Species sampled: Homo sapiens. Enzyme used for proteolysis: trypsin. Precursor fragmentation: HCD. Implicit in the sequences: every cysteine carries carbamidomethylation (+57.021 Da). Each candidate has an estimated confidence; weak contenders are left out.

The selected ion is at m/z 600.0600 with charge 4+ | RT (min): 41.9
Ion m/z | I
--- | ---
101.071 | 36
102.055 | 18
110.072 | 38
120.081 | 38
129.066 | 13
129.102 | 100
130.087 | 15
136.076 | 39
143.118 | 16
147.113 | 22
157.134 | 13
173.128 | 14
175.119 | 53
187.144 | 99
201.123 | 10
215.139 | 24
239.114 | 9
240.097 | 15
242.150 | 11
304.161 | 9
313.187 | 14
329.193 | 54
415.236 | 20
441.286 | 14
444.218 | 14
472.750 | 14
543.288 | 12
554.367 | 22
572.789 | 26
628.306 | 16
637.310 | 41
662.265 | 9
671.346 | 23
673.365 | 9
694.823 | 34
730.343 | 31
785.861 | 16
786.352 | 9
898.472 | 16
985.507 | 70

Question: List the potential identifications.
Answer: KIQALQQQADEAEDRAQGLQ[Deamidated]R - strong or KIQALQQQADEAEDRAQ[Deamidated]GLQR - very weak
The fragments leave the site open.

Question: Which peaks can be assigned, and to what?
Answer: {"imm Q": 101.07, "imm E": 102.06, "y1": 175.12, "y2": 304.16, "IQA internal": 313.19, "y7++": 415.24, "b4": 441.29, "y8++": 472.75, "b5": 554.37, "y10++": 572.79, "y11-H2O++": 628.31, "y11++": 637.31, "y6": 673.37, "y12++": 694.82, "y13++": 730.34, "y14-NH3++": 785.86}

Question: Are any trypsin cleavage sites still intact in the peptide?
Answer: 2 altogether: after K1 and R15.

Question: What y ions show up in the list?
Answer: y1, y2, y6, y7, y8, y10, y11, y12 and y13.